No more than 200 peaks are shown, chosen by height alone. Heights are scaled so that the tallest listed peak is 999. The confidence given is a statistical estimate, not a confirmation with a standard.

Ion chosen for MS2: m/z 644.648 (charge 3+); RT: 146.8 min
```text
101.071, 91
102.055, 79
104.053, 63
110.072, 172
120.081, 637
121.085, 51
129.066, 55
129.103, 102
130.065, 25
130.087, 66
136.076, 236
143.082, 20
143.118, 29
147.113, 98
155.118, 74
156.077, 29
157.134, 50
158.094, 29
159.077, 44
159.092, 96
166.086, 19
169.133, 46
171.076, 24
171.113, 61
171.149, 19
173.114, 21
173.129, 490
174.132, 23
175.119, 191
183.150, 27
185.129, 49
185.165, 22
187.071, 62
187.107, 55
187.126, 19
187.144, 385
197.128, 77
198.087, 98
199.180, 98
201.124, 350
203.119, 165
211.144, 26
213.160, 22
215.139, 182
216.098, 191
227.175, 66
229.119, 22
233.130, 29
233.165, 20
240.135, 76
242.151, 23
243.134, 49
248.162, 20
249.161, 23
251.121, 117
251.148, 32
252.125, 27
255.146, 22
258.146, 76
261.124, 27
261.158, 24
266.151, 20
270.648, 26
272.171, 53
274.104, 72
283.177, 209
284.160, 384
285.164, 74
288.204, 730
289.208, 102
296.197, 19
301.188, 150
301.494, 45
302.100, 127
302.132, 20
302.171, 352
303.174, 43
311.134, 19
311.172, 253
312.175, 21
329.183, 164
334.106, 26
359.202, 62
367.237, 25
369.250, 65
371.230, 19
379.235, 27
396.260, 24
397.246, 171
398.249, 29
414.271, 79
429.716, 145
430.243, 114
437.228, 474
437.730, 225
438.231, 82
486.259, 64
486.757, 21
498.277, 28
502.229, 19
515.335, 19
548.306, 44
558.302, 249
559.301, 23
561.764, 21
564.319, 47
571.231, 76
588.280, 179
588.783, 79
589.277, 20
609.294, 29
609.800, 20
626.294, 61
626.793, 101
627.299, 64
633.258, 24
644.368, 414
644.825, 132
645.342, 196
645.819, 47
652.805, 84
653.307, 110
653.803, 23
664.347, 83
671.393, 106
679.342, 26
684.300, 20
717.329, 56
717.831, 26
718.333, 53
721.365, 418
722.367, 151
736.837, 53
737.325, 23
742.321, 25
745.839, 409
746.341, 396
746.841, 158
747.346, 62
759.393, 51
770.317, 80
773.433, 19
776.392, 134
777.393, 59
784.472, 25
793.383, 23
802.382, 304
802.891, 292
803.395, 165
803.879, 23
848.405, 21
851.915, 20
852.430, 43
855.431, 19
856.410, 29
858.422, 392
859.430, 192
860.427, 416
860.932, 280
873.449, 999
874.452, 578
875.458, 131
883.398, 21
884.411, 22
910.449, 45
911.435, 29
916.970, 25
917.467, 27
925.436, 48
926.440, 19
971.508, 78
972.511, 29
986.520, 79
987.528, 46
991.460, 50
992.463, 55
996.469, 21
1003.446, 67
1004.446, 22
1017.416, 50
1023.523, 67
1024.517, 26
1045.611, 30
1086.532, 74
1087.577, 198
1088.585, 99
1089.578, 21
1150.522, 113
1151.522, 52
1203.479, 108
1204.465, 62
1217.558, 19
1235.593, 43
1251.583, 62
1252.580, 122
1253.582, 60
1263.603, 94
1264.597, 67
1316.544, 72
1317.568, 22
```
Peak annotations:
175.12 → y1
288.20 → y2
664.35 → y6
721.37 → y7
858.42 → y8
429.72 → y8^2
971.51 → y9
486.26 → y9^2
1086.53 → y10
609.29 → y11^2
652.81 → y12^2
717.33 → y13^2
745.84 → y14^2
802.38 → y15^2
129.07 → b2
216.10 → b3
329.18 → b4
158.09 → y1-17
736.84 → y14-18^2
737.33 → y14-17^2
793.38 → y15-18^2
198.09 → b3-18
311.17 → b4-18
101.07 → a2
301.19 → a4
240.14 → internal GSI-18
258.15 → internal GSI
274.10 → internal GES
334.11 → internal SMD
371.23 → internal GSIL
102.06 → imm(E)
104.05 → imm(M)
110.07 → imm(H)
120.08 → imm(F)
121.09 → imm(F)+i
289.21 → y2+i
312.18 → b4-18+i
486.76 → y9^2+i
609.80 → y11^2+i
653.31 → y12^2+i
653.80 → y12^2+2i
717.83 → y13^2+i
722.37 → y7+i
746.34 → y14^2+i
746.84 → y14^2+2i
747.35 → y14^2+3i
802.89 → y15^2+i
803.40 → y15^2+2i
859.43 → y8+i
972.51 → y9+i
Candidate: AGSILGESMDIHGGGFDLR (confidence 99%)
Modified residues: none | Elemental formula: C82H130N24O28S | Calculated monoisotopic mass: 1930.9207 Da | Observed mass: 1930.922 Da | Specificity: one end was not made by the enzyme | Order not shown by the fragments: A1-G2, G14-D17

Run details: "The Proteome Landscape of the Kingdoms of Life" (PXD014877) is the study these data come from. Recorded for this sample: organism: Gallus gallus; fraction: high-pH fraction 7. The digesting enzyme was trypsin. Acquisition details: instrument Q Exactive, fragmentation HCD.